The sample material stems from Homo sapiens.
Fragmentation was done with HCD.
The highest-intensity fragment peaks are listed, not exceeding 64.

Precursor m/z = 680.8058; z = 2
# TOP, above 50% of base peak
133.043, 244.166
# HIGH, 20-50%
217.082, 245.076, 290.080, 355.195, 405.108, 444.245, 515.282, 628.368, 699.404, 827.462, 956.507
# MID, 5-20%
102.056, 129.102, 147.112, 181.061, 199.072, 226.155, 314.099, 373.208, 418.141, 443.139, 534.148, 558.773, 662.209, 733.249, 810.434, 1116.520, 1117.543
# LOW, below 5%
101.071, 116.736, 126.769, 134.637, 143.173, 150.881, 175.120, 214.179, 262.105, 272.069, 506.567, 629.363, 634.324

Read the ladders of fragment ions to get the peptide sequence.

The precursor has m/z 680.8058 and charge 2+, which gives a neutral mass of 1359.597 Da.

In the y series, reading runs from the C-terminus and begins at water plus a proton (19.018):
y1 147.112: +128.094 = K
y2 244.166: +97.054 = P
y3 373.208: +129.042 = E
y4 444.245: +71.037 = A
y5 515.282: +71.037 = A
y6 628.368: +113.086 = L/I
y7 699.404: +71.036 = A
y8 827.462: +128.058 = Q
y9 956.507: +129.045 = E
From the final y ion to the whole peptide (MH+): 404.10 = a gap, not read here

Series: b; read from: N-terminus; start: a proton (1.007):
b2 245.076: +244.069 = maybe D + E, or M(+15.99) + P; order not shown
b3 405.108: +160.032 = C(+57.02)
b4 534.148: +129.040 = E
b5 662.209: +128.061 = Q
b6 733.249: +71.040 = A

What the steps support is [gap 244.069]C[Carbamidomethyl]EQALAAEPK; they leave the rest open. L = Leu or Ile.

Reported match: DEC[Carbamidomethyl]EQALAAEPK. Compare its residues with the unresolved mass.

- DE: calculated 244.070, observed 244.069
The peptide's calculated mass is 1359.598 Da.

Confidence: secure
Peak labels:
- 244.166: y2
- 133.043: C(cam) immonium
- 515.282: y5
- 217.082: a2
- 699.404: y7
- 827.462: y8
- 245.076: b2
- 628.368: y6
- 956.507: y9
- 355.195: y3-H2O
- 405.108: b3
- 290.080: internal-EC[Carbamidomethyl]
- 444.245: y4
- 810.434: y8-NH3
- 418.141: internal-C[Carbamidomethyl]EQ
- 129.102: y1-H2O
- 226.155: y2-H2O
- 558.773: y10^2
- 373.208: y3
- 662.209: b5
- 733.249: b6
- 534.148: b4
- 147.112: y1
- 102.056: E immonium
- 101.071: Q immonium
- 272.069: internal-EC[Carbamidomethyl]-H2O